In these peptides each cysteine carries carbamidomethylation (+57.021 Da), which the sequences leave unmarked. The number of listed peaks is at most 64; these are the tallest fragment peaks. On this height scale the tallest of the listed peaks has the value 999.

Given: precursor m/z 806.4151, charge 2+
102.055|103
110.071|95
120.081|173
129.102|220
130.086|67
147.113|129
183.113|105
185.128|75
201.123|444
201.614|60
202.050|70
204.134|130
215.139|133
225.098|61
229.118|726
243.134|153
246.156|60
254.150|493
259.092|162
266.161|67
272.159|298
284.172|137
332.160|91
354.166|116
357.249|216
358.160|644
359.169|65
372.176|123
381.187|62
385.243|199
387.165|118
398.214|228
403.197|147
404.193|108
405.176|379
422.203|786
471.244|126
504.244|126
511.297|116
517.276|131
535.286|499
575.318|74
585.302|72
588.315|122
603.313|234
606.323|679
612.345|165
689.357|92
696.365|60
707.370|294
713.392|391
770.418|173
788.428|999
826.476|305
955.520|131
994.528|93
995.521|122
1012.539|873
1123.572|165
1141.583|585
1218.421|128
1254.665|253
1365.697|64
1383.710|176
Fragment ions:
1012.539: y9
229.118: b2
358.160: b3
1141.583: y10
201.123: a2
713.392: y6
826.476: y7
1254.665: y11
398.214: y3
129.102: y1-H2O
1383.710: y12
612.345: y5
1123.572: y10-H2O
259.092: int EE
243.134: int EL
284.172: y2
215.139: int IT
955.520: y8
147.113: y1
471.244: b4
372.176: int EEL
995.521: y9-NH3
354.166: int EEL-H2O
511.297: y4
102.055: Imm-E
110.071: Imm-H
994.528: y9-H2O
266.161: y2-H2O
130.086: y1-NH3
1365.697: y12-H2O
381.187: y3-NH3
696.365: y6-NH3
Ranking:
1. VEELEGEITTLNHK (confident, 99%)
Theoretical neutral mass: 1610.8152 Da
Error: +0.3 ppm
Cleavages seen: 12 of 13
Organism: Homo sapiens
Observed mass: 1610.816 Da

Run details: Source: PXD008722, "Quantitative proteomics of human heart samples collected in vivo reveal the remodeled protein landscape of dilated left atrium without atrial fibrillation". The biological source of the sample is Homo sapiens. Sample details: material: right atrium biopsy; clinical group: mitral valve regurgitation; fraction: 4. Proteins were proteolysed with trypsin. Acquisition: HCD on Q Exactive.